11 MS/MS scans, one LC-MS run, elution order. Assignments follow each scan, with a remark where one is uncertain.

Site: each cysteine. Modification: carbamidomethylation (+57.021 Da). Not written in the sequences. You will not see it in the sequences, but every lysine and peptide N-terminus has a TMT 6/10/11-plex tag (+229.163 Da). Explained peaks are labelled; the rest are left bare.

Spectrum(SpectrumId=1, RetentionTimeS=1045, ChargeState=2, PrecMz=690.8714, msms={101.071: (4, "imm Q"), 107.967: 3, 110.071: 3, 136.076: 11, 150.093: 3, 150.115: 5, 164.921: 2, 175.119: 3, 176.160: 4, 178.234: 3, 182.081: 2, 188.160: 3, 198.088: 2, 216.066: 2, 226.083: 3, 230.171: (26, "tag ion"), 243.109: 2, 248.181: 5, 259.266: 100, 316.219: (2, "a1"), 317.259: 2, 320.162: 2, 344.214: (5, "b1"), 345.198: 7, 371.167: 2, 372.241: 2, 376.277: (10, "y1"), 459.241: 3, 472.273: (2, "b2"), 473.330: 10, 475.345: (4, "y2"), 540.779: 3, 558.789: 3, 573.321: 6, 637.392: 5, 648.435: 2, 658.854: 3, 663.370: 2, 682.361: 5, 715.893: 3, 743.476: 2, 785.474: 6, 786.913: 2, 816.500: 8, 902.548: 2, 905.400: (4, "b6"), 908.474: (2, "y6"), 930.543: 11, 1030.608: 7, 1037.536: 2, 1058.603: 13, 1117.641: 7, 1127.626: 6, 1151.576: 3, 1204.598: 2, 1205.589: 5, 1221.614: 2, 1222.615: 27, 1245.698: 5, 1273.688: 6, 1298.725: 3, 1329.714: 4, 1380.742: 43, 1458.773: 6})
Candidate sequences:
1) NQGCSEVK as its M+1 isotope - 0.45
Observed mass: 1379.728 Da (M+1 peak)

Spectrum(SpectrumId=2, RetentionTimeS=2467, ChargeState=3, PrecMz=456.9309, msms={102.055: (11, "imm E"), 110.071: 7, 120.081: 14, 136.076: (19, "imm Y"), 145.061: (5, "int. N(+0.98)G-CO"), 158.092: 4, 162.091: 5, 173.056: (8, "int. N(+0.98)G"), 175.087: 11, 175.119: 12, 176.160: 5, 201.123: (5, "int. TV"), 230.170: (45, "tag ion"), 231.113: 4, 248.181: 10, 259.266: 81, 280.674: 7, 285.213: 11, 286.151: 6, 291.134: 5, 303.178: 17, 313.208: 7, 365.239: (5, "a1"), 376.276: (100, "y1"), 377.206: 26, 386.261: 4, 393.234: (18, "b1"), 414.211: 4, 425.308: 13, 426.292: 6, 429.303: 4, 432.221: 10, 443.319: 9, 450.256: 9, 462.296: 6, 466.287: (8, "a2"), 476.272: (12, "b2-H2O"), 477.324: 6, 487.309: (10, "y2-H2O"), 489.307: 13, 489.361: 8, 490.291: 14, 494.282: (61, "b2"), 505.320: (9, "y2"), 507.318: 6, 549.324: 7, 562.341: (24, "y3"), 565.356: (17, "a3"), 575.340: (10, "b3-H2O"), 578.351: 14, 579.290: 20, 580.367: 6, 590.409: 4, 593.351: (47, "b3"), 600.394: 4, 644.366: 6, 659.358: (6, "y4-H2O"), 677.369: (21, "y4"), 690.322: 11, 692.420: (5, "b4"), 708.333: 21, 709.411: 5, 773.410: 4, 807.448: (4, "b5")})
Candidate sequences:
1) YTVVN(+0.98)GEK - 0.99
Calculated mass: 1367.7702 Da
Precursor error: +0.5 ppm
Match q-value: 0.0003
Observed mass: 1367.771 Da

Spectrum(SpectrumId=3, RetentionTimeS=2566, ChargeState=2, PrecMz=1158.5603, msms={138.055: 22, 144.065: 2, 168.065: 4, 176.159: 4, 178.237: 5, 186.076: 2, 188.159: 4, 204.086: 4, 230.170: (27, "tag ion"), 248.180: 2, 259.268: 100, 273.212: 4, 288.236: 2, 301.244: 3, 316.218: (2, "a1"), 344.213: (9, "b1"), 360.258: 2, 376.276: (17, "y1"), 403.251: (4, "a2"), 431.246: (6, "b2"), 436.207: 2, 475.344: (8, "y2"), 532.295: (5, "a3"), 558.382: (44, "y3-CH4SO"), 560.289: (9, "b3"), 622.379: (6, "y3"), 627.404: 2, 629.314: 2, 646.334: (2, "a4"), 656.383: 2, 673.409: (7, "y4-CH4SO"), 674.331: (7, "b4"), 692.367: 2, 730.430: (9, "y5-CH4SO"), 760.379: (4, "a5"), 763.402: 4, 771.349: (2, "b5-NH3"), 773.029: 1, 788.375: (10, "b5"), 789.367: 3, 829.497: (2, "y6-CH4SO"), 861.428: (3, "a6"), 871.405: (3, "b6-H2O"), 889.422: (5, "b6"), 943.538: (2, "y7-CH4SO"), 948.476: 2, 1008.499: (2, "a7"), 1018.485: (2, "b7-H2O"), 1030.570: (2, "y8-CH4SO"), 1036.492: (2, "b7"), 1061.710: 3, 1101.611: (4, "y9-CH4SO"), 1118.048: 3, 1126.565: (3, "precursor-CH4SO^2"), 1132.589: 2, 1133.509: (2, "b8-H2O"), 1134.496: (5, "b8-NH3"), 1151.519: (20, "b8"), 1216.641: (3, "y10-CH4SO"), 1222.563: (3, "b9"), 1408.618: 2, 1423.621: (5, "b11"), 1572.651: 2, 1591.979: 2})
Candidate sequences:
1) NSENNTFDASNVGN(+0.98)M(+15.99)VK - 0.80
Observed mass: 2315.106 Da

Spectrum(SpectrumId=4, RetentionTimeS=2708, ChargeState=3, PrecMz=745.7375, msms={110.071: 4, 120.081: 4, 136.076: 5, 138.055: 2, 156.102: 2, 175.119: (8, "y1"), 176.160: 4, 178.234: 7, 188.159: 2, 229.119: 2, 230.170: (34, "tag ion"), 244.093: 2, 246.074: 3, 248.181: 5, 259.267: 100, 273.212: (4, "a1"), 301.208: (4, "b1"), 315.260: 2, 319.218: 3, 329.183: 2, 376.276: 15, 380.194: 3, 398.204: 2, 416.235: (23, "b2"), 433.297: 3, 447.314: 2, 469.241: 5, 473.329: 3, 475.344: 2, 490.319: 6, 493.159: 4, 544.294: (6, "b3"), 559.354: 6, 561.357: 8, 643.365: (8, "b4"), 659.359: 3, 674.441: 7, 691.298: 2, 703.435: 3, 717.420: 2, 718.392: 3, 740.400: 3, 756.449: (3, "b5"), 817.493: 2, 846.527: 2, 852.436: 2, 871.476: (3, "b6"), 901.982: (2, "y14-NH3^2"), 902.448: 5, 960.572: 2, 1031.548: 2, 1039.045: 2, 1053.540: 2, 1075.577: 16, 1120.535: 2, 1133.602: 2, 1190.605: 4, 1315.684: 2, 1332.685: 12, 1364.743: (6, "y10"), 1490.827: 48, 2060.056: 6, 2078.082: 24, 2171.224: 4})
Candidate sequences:
1) ADQVIDN(+0.98)SGTLEETKR - 0.45
2) ADQVIDNSGTLEETKR as its M+1 isotope - 0.35
Observed mass: 2234.191 Da

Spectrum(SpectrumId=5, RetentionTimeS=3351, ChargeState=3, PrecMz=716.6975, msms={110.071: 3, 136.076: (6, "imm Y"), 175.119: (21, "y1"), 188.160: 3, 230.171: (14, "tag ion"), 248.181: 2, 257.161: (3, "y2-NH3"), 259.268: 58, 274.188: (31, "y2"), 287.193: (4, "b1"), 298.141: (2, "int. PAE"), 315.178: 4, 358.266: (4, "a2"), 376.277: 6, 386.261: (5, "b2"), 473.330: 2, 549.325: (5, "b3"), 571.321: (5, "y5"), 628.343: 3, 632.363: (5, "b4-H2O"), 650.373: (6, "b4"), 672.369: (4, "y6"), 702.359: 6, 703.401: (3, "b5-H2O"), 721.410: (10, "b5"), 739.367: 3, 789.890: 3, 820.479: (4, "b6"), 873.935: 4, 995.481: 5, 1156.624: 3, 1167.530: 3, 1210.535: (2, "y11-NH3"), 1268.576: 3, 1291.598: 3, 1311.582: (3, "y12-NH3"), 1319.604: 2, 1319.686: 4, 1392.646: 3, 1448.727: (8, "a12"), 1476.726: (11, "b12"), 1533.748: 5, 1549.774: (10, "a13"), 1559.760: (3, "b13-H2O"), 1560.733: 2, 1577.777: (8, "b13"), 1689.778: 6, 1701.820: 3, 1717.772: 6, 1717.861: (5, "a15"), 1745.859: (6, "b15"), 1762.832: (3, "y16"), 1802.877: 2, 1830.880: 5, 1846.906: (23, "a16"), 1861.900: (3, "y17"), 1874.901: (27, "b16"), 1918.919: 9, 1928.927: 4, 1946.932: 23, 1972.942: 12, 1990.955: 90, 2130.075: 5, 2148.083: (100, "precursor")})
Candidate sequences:
1) GVYTAVTGPSYETPAEVR with a sodium ion in place of a proton (+21.982 Da) (unlocalised) - 0.90
Observed mass: 2147.071 Da

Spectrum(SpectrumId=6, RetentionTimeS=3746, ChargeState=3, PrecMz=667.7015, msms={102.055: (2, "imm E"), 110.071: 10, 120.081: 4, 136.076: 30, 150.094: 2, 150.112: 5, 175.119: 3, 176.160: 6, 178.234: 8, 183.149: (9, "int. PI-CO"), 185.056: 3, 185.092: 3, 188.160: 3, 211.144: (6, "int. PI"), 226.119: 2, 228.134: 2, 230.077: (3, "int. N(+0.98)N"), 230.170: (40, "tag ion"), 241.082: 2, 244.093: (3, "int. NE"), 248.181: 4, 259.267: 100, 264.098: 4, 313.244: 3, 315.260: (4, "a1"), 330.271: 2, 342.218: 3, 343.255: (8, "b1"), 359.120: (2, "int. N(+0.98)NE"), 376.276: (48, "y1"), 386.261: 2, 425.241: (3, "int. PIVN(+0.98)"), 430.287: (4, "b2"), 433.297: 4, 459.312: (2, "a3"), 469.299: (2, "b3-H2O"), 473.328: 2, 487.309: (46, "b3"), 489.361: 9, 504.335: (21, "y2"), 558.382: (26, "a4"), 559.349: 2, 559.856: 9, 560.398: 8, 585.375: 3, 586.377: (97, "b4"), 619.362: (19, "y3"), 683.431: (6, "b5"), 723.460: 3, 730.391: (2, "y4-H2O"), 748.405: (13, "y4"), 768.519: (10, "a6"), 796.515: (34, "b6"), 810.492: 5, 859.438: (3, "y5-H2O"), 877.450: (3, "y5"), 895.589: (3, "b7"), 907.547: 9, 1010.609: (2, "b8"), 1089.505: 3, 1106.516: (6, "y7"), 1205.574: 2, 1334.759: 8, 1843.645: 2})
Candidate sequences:
1) ISGVPIVN(+0.98)NEEDQK - 0.95
2) ISGVPIVNN(+0.98)EEDQK - 0.05
Calculated mass: 2000.0832 Da
Precursor error: -0.3 ppm
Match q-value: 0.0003
Observed mass: 2000.083 Da

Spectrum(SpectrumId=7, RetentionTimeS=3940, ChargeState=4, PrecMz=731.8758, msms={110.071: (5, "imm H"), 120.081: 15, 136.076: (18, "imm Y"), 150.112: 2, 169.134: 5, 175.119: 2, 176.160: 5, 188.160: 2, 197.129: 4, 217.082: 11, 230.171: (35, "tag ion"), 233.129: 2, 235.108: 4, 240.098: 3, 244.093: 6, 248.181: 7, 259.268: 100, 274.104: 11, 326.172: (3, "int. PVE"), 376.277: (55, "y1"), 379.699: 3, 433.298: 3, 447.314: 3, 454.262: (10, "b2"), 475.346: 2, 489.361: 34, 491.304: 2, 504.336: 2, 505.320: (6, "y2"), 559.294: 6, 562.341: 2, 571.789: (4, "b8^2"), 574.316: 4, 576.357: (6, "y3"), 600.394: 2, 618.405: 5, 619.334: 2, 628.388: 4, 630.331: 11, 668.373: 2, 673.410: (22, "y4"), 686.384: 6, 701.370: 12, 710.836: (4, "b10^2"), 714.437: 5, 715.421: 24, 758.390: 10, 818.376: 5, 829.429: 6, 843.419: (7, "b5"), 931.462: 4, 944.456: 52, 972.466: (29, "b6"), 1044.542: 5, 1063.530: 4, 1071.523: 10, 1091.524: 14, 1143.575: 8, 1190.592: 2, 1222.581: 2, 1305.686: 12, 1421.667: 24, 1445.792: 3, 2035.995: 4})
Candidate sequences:
1) SHPYEEVAYDIYPVEQTPAEK as its M+1 isotope - 0.98
Calculated mass: 2922.4693 Da
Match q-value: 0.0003
Observed mass: 2923.474 Da (M+1 peak)

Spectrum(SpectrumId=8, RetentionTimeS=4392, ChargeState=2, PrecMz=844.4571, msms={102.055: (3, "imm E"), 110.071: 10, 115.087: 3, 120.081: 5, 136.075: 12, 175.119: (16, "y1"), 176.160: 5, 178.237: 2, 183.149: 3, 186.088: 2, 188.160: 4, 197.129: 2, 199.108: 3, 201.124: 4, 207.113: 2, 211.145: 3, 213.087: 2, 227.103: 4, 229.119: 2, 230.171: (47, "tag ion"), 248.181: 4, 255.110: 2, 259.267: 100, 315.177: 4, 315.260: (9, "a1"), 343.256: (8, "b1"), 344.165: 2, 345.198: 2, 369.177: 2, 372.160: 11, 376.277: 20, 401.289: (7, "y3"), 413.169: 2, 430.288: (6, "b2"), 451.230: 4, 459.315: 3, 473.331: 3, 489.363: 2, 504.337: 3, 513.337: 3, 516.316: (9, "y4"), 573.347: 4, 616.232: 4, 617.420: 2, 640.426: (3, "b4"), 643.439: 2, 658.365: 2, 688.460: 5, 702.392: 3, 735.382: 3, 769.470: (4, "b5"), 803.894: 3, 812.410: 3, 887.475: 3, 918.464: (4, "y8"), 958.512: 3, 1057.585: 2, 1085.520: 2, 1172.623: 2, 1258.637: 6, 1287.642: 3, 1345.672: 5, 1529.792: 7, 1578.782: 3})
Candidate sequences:
1) ISPLEASEDDILR as its M+1 isotope - 0.99
Calculated mass: 1685.9039 Da
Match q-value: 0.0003
Observed mass: 1686.900 Da (M+1 peak)

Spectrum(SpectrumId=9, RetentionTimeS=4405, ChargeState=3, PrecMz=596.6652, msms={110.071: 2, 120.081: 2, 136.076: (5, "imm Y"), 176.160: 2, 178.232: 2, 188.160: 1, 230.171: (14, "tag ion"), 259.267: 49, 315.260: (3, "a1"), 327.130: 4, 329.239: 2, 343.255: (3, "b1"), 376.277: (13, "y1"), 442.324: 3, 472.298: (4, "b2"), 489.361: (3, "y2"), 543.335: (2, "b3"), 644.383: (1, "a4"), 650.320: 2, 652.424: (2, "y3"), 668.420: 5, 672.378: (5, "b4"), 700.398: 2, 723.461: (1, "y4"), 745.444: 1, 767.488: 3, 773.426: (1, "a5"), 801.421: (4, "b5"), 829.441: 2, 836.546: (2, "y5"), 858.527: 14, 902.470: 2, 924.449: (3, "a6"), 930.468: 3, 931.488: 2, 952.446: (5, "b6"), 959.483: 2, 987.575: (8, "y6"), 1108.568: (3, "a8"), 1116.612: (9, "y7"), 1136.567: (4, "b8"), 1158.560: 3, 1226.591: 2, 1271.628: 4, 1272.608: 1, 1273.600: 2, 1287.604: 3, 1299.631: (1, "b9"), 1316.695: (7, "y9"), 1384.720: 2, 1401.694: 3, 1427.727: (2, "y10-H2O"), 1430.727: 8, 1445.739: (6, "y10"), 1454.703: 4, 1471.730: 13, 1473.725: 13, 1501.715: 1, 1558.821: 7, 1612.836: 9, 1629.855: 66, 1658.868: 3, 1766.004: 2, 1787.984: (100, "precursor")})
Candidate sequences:
1) LEAEEEIAYIK and a sodium ion in place of a proton (+21.982 Da), position not fixed by the fragments - 0.45
2) IEAEEEIAYIK plus a sodium ion in place of a proton (+21.982 Da), site not determined - 0.45
Observed mass: 1786.974 Da

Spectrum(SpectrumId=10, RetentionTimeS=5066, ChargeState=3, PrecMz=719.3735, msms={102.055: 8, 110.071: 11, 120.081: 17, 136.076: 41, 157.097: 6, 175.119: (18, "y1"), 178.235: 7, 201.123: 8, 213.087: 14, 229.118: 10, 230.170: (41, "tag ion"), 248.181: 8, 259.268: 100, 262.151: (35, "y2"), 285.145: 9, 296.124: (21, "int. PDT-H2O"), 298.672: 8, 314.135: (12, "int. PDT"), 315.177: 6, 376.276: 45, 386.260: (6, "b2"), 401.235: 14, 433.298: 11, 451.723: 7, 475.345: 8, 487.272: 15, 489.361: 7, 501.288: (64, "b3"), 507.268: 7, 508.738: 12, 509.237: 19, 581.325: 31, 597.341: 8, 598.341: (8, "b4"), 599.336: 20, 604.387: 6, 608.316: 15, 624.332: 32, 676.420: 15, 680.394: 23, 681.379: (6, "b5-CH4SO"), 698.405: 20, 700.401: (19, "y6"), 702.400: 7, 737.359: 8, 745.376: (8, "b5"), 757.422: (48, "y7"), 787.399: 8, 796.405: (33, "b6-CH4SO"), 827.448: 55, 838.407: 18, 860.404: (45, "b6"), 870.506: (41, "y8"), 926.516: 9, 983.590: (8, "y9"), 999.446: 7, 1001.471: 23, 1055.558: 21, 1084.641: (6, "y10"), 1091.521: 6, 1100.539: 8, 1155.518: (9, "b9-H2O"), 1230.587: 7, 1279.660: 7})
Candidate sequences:
1) VGDPM(+15.99)DPDTIIGPLIN(+0.98)SR - 0.98
Calculated mass: 2155.1034 Da
Precursor error: -2.2 ppm
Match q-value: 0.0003
Observed mass: 2155.099 Da
Likely interfering peptide: GNPTVEVEVYTETGAFGR, 3+, precursor 719.03. Ions: 401.235 = b2; 507.268 = y5; 599.336 = b4; 608.316 = y6; 698.405 = b5; 737.359 = y7; 827.448 = b6; 838.407 = y8; 926.516 = b7; 1001.471 = y9; 1055.558 = b8; 1100.539 = y10

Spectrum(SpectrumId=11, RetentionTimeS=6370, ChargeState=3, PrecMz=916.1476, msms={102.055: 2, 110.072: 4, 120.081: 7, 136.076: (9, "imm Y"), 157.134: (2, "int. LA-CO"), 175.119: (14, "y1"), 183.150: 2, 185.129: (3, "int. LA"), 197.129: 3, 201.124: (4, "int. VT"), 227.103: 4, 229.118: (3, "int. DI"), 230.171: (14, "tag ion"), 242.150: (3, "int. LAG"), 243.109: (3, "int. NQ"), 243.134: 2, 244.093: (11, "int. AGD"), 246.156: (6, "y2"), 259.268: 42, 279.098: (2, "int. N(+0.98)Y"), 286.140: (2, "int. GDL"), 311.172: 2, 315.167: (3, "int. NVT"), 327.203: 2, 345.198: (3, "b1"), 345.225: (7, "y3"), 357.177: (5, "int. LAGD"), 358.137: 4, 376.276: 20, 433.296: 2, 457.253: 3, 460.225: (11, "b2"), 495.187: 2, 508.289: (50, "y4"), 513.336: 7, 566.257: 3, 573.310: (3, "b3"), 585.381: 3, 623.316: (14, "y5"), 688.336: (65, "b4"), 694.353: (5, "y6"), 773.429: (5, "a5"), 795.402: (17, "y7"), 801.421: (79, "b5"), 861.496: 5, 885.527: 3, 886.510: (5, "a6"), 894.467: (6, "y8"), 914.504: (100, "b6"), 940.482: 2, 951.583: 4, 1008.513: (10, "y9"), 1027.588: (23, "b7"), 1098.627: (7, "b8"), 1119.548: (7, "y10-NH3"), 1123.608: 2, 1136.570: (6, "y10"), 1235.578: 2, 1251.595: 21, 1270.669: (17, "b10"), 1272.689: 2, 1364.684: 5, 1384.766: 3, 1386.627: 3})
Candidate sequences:
1) DDIDLLLAGDLLNQNVTAN(+0.98)YVAR - 0.90
Calculated mass: 2745.4388 Da
Precursor error: -6.5 ppm
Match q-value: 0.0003
Observed mass: 2745.421 Da

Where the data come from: The sample was obtained from Bacillus subtilis PY79. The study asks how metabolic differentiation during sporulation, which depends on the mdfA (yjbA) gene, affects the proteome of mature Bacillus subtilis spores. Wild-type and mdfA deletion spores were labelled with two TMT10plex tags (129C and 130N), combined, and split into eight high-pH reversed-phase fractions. Conditions of this sample: strain: PY79; material: mature spores; extract: high pH reversed-phase peptide fraction; fraction: 2. Digestion was done with trypsin. Acquisition instrument: Orbitrap Fusion.